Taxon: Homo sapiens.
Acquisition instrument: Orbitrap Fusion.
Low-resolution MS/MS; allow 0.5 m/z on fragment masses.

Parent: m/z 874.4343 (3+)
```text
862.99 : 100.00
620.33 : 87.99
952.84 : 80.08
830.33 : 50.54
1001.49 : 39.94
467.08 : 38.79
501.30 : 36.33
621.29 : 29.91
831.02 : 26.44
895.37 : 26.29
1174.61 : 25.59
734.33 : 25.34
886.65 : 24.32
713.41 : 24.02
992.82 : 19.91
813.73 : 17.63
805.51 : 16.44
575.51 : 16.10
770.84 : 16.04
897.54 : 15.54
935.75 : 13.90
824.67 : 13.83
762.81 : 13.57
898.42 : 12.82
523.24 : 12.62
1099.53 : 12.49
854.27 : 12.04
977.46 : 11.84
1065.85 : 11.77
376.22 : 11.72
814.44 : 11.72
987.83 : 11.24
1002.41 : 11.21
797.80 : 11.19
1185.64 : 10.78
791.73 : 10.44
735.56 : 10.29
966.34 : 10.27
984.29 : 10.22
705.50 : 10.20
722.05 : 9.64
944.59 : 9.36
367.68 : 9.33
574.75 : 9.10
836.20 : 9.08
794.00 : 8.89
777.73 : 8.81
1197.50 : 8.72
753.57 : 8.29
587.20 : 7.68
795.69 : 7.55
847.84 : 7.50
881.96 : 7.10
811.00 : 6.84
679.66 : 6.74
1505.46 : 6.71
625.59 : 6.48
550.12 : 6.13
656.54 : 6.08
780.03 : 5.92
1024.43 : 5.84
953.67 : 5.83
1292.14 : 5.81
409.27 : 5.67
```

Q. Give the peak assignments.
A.
367.68	y4^2
376.22	y1
409.27	b3^2
467.08	b4^2
501.30	b5-98^2
523.24	y2
574.75	b6-98^2
587.20	b1
620.33	y3
621.29	y3 M+1
656.54	b7-98^2
705.50	b7^2
713.41	b8-98^2
734.33	y4
762.81	b8^2
813.73	b10-98^2
862.99	b10^2
895.37	b11-98^2
897.54	y5
944.59	b11^2
952.84	b12-98^2
984.29	y6
1001.49	b12^2 or b5-98
1099.53	b5

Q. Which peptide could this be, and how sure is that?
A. (+229.16)-K(+229.16)TEDS(+79.97)FYNNSYNPFK(+229.16), probability 99%

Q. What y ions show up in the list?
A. y1, y2, y3, y4, y5 and y6.

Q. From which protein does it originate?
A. EH domain-binding protein 1 (EHBP1, Q8NDI1), residues 298 to 312.

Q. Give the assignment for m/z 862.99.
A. m/z 862.99 is assigned as b10^2, that is, the first 10 residues (KTEDSFYNNS), charge 2+.